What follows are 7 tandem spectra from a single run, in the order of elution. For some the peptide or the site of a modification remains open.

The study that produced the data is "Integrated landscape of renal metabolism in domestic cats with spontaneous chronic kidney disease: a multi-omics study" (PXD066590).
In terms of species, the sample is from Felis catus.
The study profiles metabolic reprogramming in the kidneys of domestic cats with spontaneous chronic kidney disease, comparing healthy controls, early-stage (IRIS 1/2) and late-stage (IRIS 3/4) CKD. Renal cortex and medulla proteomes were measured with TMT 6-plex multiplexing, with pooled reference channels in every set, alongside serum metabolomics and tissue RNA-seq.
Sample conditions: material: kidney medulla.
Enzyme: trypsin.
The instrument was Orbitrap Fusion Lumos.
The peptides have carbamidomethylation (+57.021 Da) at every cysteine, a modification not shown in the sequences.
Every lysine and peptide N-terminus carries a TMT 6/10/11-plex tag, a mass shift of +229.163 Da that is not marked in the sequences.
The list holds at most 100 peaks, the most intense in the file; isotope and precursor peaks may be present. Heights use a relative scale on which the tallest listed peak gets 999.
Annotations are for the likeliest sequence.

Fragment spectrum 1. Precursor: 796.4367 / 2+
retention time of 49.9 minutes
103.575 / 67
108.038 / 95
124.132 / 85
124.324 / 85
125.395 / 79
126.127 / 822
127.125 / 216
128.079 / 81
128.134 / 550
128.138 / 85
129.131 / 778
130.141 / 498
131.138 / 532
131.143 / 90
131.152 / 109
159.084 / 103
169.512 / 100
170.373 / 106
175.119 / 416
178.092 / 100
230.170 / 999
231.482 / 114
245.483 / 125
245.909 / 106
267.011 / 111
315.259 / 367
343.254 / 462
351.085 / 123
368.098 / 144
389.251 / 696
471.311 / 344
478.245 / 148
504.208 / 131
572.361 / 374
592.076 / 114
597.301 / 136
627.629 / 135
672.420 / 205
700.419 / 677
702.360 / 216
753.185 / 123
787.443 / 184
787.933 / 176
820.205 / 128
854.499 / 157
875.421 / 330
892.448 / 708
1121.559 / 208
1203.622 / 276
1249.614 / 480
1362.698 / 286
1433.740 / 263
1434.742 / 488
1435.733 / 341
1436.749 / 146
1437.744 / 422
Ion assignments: no assignments
Likeliest peptide: none found

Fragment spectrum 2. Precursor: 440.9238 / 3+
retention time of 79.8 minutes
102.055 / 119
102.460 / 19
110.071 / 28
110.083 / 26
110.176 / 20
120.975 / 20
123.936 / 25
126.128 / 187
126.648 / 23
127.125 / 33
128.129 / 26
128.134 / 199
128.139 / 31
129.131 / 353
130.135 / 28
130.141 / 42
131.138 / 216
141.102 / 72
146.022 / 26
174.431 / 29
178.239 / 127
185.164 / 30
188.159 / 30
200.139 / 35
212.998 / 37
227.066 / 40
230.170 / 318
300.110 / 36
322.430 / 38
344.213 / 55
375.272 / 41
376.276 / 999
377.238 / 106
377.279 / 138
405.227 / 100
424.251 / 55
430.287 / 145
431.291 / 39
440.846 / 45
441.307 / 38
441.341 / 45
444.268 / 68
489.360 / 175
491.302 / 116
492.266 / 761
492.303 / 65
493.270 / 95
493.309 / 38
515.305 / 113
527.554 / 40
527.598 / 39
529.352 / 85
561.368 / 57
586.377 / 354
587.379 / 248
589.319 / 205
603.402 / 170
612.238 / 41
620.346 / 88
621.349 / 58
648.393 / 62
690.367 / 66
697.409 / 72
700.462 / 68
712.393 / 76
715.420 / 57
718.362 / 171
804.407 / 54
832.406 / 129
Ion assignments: immonium E 102.055 | tag reporter 126.128 | tag reporter 127.125 | tag reporter 128.129 | tag reporter 128.134 | tag reporter 128.139 | tag reporter 129.131 | tag reporter 130.135 | tag reporter 130.141 | tag reporter 131.138 | cleaved tag 230.170 | y1+ 376.276 | b1+ 377.238 | y1+ iso1 377.279 | y2+ 489.360 | b2+ 492.266 | b2+ iso1 493.270 | y3-NH3+ 586.377 | y3-NH3+ iso1 587.379 | b3+ 589.319 | y3+ 603.402 | a4+ 690.367 | y4-NH3+ 715.420 | b4+ 718.362 | a5+ 804.407 | b5+ 832.406
Likeliest peptide: FDPENIK, good, 90%

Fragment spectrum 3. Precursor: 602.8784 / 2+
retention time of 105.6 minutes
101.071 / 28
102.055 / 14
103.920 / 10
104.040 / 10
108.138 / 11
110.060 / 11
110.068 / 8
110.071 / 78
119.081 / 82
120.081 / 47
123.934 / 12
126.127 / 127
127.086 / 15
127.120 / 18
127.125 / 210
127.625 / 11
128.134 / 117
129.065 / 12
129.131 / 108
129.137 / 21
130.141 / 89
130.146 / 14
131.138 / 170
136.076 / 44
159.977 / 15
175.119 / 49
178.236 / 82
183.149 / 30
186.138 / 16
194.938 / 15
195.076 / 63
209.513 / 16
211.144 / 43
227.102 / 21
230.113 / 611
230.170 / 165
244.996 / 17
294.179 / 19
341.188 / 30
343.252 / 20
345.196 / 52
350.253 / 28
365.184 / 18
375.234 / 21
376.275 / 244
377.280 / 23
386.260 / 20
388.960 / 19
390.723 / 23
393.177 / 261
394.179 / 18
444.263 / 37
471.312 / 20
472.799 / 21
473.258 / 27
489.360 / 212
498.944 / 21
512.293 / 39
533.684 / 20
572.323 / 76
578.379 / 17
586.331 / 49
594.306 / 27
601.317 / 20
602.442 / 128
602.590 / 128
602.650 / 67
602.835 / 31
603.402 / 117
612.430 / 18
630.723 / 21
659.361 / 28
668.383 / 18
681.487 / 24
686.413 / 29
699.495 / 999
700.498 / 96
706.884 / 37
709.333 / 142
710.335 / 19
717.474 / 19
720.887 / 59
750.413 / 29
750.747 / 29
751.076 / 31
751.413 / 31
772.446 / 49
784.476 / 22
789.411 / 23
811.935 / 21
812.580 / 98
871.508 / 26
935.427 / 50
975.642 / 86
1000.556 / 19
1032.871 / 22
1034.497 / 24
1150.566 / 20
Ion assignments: no assignments
Likeliest peptide: unidentified

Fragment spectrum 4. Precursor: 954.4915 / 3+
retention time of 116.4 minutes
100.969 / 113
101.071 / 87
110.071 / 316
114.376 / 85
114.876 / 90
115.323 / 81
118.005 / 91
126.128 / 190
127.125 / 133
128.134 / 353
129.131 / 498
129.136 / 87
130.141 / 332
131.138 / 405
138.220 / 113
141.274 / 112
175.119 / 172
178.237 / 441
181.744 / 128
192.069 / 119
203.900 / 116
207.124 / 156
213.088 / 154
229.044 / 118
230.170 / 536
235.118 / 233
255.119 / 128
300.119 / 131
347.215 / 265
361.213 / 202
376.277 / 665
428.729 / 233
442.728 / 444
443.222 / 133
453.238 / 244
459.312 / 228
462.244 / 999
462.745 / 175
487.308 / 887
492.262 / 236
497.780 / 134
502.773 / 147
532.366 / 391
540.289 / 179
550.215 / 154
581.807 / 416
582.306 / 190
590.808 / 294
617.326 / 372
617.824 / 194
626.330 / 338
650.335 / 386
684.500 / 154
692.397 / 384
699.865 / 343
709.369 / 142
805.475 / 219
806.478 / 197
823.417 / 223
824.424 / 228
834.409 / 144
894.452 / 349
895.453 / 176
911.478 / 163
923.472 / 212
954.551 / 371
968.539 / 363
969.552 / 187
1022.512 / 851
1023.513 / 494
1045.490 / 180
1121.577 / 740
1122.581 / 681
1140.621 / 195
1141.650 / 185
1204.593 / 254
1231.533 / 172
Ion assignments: no assignments
Likeliest peptide: unidentified

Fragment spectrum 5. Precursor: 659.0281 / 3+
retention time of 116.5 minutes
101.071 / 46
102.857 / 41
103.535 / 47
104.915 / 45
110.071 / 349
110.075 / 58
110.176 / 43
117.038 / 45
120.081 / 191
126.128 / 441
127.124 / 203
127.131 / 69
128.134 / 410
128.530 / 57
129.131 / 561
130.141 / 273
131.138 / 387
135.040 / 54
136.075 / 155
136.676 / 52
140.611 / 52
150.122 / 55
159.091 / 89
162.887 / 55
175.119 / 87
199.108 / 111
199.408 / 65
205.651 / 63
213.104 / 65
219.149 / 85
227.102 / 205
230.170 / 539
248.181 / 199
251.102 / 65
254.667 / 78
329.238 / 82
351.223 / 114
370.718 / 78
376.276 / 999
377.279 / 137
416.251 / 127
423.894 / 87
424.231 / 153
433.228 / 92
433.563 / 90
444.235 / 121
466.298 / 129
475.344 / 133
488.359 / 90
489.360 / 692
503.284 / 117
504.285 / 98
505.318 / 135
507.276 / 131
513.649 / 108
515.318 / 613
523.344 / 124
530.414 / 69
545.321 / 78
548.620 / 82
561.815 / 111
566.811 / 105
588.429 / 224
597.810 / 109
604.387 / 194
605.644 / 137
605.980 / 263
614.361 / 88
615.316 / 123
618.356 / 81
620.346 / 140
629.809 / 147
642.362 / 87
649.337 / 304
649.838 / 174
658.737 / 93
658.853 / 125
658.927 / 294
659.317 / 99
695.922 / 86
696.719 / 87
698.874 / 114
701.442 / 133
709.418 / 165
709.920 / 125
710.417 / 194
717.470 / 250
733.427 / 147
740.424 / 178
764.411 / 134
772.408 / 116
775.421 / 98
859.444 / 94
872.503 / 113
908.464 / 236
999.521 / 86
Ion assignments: no assignments
Likeliest peptide: no reliable match

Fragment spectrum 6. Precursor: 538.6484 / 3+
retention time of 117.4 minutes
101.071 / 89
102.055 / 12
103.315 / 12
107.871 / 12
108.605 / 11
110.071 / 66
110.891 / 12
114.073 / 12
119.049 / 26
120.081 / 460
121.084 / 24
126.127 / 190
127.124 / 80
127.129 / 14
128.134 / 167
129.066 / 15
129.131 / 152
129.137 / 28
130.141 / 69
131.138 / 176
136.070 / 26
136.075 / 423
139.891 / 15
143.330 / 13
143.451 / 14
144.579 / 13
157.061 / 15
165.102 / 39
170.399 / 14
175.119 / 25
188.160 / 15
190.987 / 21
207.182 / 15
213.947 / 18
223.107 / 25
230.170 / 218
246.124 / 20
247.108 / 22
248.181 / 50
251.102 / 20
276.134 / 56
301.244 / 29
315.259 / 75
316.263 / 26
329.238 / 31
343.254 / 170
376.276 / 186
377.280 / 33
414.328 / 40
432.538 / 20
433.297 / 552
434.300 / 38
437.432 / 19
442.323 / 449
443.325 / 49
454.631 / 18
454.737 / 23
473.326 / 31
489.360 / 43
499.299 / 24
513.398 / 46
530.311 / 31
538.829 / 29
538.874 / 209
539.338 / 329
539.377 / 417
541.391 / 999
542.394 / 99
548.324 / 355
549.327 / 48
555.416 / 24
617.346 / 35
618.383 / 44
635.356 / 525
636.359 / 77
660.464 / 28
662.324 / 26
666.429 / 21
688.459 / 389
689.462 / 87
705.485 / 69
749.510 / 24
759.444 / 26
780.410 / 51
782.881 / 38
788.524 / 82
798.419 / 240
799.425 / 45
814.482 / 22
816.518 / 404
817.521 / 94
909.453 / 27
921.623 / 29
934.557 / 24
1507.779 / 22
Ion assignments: no assignments
Likeliest peptide: none found

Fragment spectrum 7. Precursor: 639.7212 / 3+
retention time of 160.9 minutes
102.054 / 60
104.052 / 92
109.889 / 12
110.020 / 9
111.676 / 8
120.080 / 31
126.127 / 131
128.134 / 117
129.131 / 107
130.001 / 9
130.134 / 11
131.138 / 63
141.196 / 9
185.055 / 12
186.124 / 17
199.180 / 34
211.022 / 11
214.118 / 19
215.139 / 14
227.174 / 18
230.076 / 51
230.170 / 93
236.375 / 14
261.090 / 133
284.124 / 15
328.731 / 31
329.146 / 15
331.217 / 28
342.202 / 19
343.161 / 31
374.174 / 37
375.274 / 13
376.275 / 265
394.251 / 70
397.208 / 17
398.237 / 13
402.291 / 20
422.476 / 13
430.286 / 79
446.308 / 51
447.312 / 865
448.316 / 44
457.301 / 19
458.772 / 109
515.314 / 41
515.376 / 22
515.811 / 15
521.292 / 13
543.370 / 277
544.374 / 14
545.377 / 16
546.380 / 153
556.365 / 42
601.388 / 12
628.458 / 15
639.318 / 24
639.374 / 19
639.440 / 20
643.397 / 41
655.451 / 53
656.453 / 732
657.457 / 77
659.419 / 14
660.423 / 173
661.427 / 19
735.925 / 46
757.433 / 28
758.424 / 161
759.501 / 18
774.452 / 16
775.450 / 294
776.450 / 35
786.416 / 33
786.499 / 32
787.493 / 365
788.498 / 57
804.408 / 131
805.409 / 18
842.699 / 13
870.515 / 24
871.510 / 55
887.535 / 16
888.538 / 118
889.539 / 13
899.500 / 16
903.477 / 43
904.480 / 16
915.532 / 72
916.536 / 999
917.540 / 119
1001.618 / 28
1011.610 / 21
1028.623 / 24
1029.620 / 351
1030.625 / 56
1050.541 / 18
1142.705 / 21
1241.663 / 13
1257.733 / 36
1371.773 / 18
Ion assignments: no assignments
Likeliest peptide: unassigned